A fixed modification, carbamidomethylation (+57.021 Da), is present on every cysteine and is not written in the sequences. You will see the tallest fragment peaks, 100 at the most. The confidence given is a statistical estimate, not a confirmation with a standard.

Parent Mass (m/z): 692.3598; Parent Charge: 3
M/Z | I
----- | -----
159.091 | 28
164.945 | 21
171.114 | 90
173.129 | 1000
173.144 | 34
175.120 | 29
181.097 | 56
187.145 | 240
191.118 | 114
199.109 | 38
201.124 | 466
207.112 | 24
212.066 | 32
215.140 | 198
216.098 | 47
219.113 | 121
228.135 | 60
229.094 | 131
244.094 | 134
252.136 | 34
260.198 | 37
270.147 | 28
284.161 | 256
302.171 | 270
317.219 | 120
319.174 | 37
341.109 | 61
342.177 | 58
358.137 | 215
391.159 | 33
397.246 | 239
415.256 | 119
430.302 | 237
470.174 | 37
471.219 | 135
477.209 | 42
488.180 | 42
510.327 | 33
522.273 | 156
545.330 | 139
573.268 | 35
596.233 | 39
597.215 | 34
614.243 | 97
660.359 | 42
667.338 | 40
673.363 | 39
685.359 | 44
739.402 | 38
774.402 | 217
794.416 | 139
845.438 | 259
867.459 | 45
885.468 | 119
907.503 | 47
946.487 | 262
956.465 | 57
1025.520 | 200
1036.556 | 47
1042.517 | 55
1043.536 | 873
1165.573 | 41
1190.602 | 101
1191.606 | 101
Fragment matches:
- y2+ +LK, 260.198
- y3+ +G, 317.219
- y4+ +L, 430.302
- y5+ +D, 545.330
- y6+ +D, 660.359
- y7+ +N, 774.402
- y8+ +A, 845.438
- y9+ +T, 946.487
- y10+ +P, 1043.536
- y10++, 522.273
- y11+ +F, 1190.602
- b2+ +SI, 201.124
- b3+ +T, 302.171
- b4+ +I, 415.256
- b8+, 885.468
- y10-H2O+, 1025.520
- b3-H2O+, 284.161
- b4-H2O+, 397.246
- b5-H2O+, 510.327
- b7-NH3+, 739.402
- b8-H2O+, 867.459
- a2+, 173.129
- int LG, 171.114
- int PT-H2O, 181.097
- int IT-CO, 187.145
- int PT, 199.109
- int IT, 215.140
- int NE-CO, 216.098
- int IN, 228.135
- int NN, 229.094
- int NE, 244.094
- int PTA-H2O, 252.136
- int PTA, 270.147
- int INN, 342.177
- int NNE, 358.137
- int NEF, 391.159
- int INNE, 471.219
- int PTANDD, 614.243
- y11+ isotope, 1191.606
Top candidate: SITIINNEFPTANDDLGLK (very strong)
Modifications: none
Chemical formula: C91H147N23O32
Precursor mass error: -0.3 ppm
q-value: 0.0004
Source protein: SSD domain-containing protein (THAPSDRAFT_21161, B8BTM9)
Observed mass: 2074.058 Da

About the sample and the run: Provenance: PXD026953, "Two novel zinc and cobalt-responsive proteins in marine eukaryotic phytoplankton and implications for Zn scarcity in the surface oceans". The sample: organism: Thalassiosira pseudonana; strain: CCMP1335; material: whole cells; treatment: cobalt added (no zinc); time: log phase; medium: EDTA-buffered trace metal seawater medium. The peptides result from digestion with trypsin. Tandem mass spectra were obtained on Q Exactive.